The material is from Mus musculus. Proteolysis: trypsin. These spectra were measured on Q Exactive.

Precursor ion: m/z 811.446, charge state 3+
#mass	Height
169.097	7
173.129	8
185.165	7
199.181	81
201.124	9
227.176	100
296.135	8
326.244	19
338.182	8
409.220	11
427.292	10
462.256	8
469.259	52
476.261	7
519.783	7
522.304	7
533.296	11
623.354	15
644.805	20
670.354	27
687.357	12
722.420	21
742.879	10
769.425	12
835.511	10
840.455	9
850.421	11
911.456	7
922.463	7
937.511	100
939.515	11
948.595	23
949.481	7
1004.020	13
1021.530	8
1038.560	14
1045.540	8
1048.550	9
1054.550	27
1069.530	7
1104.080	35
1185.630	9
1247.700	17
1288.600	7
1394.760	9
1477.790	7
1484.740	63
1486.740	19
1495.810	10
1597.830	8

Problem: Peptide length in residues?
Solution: Residues: 23.

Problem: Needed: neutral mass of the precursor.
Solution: The calculation (m/z − 1.00728) × 3 returns 2431.316 Da.

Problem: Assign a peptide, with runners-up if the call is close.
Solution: LLVTLASHLPSDFTPAVHASLDK, 99%

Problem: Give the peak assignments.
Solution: int PA at 169.10, int VT-CO at 173.13, a2 at 199.18, int VT at 201.12, b2 at 227.18, int ASH at 296.14, b3 at 326.24, int SHL at 338.18, int LASH at 409.22, b4 at 427.29, y4 at 462.26, y9 2+ at 469.26, int PAVHA at 476.26, y10 2+ at 519.78, y5 at 533.30, y6 at 670.35, y14 2+ at 742.88, y7 at 769.43, b8 at 835.51, y8 at 840.46, y17 2+ at 911.46, y9 at 937.51, b9 at 948.60, y10-NH3 at 1021.53, y10 at 1038.56, y20-NH3 2+ at 1045.54, y11 at 1185.63, b12 at 1247.70, b13 at 1394.76, b14-H2O at 1477.79, y14 at 1484.74, b14 at 1495.81, y15 at 1597.83

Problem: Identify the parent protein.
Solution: Hemoglobin subunit alpha (HBA, P01966, Bos taurus), residues 106 to 128.